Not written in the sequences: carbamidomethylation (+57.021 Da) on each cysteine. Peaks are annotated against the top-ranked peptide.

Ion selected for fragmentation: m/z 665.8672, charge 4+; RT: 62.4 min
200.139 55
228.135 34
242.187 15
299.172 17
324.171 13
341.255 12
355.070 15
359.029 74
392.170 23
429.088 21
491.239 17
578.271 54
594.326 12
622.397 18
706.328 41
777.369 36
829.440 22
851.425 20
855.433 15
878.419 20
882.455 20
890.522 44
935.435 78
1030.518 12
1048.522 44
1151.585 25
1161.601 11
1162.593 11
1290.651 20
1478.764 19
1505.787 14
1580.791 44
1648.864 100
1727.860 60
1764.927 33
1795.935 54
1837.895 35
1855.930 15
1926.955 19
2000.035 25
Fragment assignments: -
Peptide call: no reliable match

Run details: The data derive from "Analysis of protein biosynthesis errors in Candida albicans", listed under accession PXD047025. Source organism: Candida albicans. Cleaved with trypsin. Spectra were acquired on Q Exactive.